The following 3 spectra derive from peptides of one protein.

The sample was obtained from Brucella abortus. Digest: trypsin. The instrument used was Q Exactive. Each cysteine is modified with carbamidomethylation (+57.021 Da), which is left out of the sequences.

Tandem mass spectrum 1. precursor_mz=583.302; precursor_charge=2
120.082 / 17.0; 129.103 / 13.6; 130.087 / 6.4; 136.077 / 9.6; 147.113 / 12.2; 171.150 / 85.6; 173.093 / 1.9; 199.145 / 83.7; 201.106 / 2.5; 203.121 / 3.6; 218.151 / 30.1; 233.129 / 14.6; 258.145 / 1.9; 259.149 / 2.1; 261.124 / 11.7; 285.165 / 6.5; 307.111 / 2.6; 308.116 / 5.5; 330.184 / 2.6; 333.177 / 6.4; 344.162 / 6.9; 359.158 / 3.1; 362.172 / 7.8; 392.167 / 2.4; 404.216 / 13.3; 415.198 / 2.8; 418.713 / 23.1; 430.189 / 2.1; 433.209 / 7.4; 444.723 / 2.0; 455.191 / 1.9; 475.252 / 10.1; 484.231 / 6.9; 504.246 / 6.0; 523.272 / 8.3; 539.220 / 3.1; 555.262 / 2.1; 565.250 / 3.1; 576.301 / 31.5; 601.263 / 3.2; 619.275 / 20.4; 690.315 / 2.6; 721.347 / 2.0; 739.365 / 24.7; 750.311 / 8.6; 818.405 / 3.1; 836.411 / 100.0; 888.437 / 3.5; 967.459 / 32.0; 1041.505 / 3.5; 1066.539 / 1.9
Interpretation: VVMPYTAADAK, probability 99%
Marked peaks:
| m/z | ion |
|---|---|
| 836.41 | y8 |
| 171.15 | a2 |
| 199.15 | b2 |
| 967.46 | y9 |
| 576.30 | y6 |
| 218.15 | y2 |
| 739.37 | y7 |
| 418.71 | y8(2+) |
| 619.28 | int PYTAAD |
| 233.13 | int PY-CO |
| 129.10 | y1-H2O |
| 404.22 | y4 |
| 147.11 | y1 |
| 261.12 | int PY |
| 475.25 | y5 |
| 136.08 | immonium Y |
| 362.17 | int PYT |
| 433.21 | int PYTA |
| 484.23 | y9(2+) |
| 344.16 | int PYT-H2O |
| 333.18 | y3 |
| 130.09 | y1-NH3 |
| 504.25 | int PYTAA |
| 818.41 | y8-H2O |
| 359.16 | int TAAD |
| 330.18 | b3 |
| 392.17 | int MPY |
| 721.35 | y7-H2O |
| 173.09 | int TA |

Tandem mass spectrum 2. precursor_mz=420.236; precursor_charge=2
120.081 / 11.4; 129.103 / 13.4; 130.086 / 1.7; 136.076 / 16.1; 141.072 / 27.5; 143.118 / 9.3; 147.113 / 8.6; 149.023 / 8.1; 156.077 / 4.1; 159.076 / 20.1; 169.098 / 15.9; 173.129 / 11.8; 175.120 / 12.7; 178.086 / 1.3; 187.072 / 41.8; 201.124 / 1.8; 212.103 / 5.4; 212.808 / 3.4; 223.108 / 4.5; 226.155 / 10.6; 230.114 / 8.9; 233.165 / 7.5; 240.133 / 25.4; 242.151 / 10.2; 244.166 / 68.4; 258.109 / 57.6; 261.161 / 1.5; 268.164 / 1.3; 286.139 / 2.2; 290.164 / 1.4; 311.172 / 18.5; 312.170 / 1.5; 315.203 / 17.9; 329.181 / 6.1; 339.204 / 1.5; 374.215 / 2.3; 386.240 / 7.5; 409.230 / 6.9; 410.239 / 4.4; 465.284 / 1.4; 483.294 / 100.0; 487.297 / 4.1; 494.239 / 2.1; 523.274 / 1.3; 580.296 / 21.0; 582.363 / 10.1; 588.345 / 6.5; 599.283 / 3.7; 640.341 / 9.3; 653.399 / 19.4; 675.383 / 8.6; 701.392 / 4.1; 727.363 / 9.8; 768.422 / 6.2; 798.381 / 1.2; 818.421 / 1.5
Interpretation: ADAVPAAPK, probability 99%
Marked peaks:
| m/z | ion |
|---|---|
| 483.29 | y5 |
| 244.17 | y2 |
| 258.11 | b3 |
| 187.07 | b2 |
| 240.13 | int PAA |
| 159.08 | a2 |
| 653.40 | y7 |
| 315.20 | y3 |
| 169.10 | int PA |
| 129.10 | y1-H2O |
| 226.16 | y2-H2O |
| 242.15 | y5(2+) |
| 582.36 | y6 |
| 230.11 | a3 |
| 147.11 | y1 |
| 386.24 | y4 |
| 768.42 | y8 |
| 286.14 | int DAV |
| 130.09 | y1-NH3 |
| 339.20 | int AVPA |
Probable co-eluting peptide: YSTLQAR, 2+, precursor 419.73. Ions: y1 175.12, y3 374.22, y4 487.30, y5 588.35, y6 675.38

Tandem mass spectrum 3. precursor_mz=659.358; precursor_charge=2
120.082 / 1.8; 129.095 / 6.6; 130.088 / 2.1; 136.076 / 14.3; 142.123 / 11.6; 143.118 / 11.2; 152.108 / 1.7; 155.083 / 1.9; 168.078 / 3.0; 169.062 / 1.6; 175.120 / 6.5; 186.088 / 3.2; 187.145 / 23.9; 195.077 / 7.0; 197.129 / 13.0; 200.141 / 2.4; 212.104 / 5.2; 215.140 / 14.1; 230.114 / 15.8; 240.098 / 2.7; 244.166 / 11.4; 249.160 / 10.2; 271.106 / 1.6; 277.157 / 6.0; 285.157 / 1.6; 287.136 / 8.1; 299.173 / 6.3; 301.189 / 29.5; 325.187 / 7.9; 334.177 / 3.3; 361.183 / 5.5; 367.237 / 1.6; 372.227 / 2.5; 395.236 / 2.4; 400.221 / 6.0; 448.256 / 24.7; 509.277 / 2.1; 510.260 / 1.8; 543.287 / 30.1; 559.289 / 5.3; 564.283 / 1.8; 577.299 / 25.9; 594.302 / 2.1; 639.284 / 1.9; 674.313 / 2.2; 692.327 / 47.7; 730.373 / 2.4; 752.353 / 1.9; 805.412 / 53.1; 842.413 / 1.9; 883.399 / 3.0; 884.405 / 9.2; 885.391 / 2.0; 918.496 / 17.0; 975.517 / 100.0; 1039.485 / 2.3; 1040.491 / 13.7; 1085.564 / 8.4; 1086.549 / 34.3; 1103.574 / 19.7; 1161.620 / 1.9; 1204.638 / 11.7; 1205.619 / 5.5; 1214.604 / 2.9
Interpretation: ITQGLLDEFGPK, probability 99%
Marked peaks:
| m/z | ion |
|---|---|
| 975.52 | y9 |
| 805.41 | y7 |
| 692.33 | y6 |
| 1086.55 | y10-NH3 |
| 543.29 | y10-H2O(2+) |
| 301.19 | y3 |
| 577.30 | y5 |
| 448.26 | y4 |
| 187.15 | a2 |
| 1103.57 | y10 |
| 918.50 | y8 |
| 230.11 | int TQ |
| 215.14 | b2 |
| 197.13 | b2-H2O |
| 244.17 | y2 |
| 1085.56 | y10-H2O |
| 287.14 | int TQG |
| 325.19 | b3-H2O |
| 299.17 | int QGL |
| 400.22 | b4 |
| 559.29 | y5-H2O |
| 212.10 | int TQ-H2O |
| 186.09 | int QG |
| 372.23 | a4 |
| 674.31 | y6-H2O |
| 130.09 | y1-NH3 |
| 594.30 | y11-NH3(2+) |
| 155.08 | int GP |
| 120.08 | immonium F |

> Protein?
Pyruvate dehydrogenase E1 component subunit beta (pdhB, Q57D11).

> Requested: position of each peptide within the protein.
ADAVPAAPK (109-117), ITQGLLDEFGPK (174-185), VVMPYTAADAK (279-289).

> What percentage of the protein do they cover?
Coverage by residue: 32 of 461 (7%).